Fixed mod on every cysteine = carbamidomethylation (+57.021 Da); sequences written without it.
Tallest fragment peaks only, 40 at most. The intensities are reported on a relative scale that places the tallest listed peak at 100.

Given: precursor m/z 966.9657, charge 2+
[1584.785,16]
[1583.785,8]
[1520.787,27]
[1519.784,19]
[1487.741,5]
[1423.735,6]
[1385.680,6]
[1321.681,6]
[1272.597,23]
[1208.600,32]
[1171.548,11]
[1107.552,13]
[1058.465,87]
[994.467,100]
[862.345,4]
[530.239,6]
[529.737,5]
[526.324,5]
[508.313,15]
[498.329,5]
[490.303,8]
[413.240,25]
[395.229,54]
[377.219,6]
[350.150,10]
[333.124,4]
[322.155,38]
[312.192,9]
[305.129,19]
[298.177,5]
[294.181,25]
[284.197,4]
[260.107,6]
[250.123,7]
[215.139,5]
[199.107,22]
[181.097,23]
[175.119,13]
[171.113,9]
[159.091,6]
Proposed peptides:
1. WYPTITIPVM[Oxidation]VYM[Dioxidation]DR	85%
Molecular formula: C89H133N19O25S2
Monoisotopic mass: 1931.9161 Da
Stretches of unproven order: W1-Y2, P3-T4, P8-V9, M10-D14
Peaks accounted for: 159.091 -> imm. W; 175.119 -> y1; 294.181 -> internal PTI-H2O; 312.192 -> internal PTI; 322.155 -> a2; 350.150 -> b2; 413.240 -> internal PTIT; 526.324 -> internal PTITI; 529.737 -> y8^2; 530.239 -> b4-H2O; 862.345 -> y6; 994.467 -> y8-CH4SO; 1058.465 -> y8; 1107.552 -> y9-CH4SO; 1171.548 -> y9; 1208.600 -> y10-CH4SO; 1272.597 -> y10; 1321.681 -> y11-CH4SO; 1385.680 -> y11; 1519.784 -> y13-CH4SO; 1520.787 -> y13-CH4SO iso1; 1583.785 -> y13; 1584.785 -> y13 iso1

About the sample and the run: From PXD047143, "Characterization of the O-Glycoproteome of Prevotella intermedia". Origin (species): Prevotella intermedia ATCC 25611 = DSM 20706. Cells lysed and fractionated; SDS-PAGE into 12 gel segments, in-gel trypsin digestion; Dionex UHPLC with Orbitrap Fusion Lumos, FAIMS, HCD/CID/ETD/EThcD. Sample conditions: strain: ATCC 25611. Proteolysis: trypsin. Instrument | Orbitrap Fusion Lumos.